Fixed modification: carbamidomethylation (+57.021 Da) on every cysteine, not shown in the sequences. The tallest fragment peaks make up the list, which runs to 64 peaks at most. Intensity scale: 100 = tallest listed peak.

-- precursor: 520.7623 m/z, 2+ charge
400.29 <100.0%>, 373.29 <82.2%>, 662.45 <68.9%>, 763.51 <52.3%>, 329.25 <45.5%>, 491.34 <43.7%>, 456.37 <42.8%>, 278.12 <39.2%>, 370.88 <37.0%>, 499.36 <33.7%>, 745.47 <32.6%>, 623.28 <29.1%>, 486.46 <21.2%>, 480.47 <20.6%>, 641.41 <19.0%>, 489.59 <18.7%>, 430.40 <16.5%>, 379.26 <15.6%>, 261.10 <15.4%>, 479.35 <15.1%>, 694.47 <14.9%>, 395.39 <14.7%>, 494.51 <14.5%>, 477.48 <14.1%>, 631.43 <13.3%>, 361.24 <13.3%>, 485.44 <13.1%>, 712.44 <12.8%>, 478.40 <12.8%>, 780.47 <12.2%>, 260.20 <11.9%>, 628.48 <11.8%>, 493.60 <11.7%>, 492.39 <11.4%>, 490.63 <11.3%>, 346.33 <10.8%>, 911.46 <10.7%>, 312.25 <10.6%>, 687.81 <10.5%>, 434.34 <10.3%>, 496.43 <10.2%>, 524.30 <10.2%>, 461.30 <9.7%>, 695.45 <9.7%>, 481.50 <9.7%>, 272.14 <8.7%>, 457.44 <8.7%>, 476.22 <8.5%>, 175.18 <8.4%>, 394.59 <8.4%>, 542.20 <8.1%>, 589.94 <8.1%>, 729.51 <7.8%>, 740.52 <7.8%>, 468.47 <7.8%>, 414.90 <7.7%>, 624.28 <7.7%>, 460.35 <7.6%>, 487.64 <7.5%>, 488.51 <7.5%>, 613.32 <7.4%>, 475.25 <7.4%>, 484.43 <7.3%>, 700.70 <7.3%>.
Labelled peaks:
175.18: y1 +R
329.25: y3 +PG
400.29: y4 +A
499.36: y5 +V
662.45: y6 +Y
763.51: y7 +T
278.12: b2 +YN
379.26: b3 +T
542.20: b4 +Y
641.41: b5 +V
712.44: b6 +A
312.25: y3-NH3
260.20: b2-H2O
261.10: b2-NH3
361.24: b3-H2O
524.30: b4-H2O
623.28: b5-H2O
694.47: b6-H2O
613.32: a5
Candidate: YNTYVAPGR 99%
Modified residues: none
Formula: C47H69N13O14
Bond coverage: 6 of 8
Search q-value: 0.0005
Residues whose order the peaks leave open: Y1-N2, P7-G8

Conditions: Species in the dataset: Mus musculus and Rattus norvegicus. Experimental condition: method: Orbitrap Elite, nanoLC-MS/MS, CID top-10, positive; genotype: Noelin-1 knockout; treatment: affinity purification with anti-Noelin-1 serum. The proteins were cleaved with trypsin. Fragmented using CID. Fragments were measured at unit resolution, so match them within 0.5 m/z.